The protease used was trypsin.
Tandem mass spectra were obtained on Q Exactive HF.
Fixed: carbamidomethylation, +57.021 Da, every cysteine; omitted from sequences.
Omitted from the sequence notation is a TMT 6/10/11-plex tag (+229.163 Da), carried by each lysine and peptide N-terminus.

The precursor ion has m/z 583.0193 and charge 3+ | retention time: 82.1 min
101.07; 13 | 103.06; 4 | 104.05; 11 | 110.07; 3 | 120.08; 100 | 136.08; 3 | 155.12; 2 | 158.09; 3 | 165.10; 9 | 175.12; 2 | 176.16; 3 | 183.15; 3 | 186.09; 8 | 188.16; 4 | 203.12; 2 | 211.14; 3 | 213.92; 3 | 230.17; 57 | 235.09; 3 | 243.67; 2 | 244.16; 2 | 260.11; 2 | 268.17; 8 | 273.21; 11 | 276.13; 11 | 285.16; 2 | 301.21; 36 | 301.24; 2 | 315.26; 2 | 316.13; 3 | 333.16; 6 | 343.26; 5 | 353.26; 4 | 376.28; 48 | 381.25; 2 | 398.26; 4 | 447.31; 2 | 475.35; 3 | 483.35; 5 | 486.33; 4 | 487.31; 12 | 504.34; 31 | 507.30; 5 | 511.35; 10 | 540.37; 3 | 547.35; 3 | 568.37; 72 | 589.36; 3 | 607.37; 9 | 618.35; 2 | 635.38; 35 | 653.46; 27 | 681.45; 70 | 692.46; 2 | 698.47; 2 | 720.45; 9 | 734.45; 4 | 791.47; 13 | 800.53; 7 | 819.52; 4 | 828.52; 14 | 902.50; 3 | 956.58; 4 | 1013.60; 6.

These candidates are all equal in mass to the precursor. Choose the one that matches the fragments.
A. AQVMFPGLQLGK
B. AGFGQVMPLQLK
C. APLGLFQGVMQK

The peptide is APLGLFQGVMQK (C). Matches among the b and y ions: 2 for A, 2 for B and 13 for C.

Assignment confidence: confident
Labelled peaks: 376.28 -> y1; 504.34 -> y2; 635.38 -> y3; 734.45 -> y4; 791.47 -> y5; 301.21 -> b1; 398.26 -> b2; 511.35 -> b3; 568.37 -> b4; 681.45 -> b5; 828.52 -> b6; 956.58 -> b7; 1013.60 -> b8; 486.33 -> y2-H2O; 487.31 -> y2-NH3; 244.16 -> y2-NH3++; 618.35 -> y3-NH3; 902.50 -> y6-NH3; 273.21 -> a1; 483.35 -> a3; 540.37 -> a4; 653.46 -> a5; 800.53 -> a6; 158.09 -> int(QG-CO); 183.15 -> int(PL-CO); 186.09 -> int(QG); 211.14 -> int(PL); 260.11 -> int(MQ); 268.17 -> int(PLG); 276.13 -> int(FQ); 285.16 -> int(QGV); 333.16 -> int(FQG); 381.25 -> int(PLGL); 101.07 -> immonium Q; 104.05 -> immonium M; 120.08 -> immonium F; 230.17 -> tag ion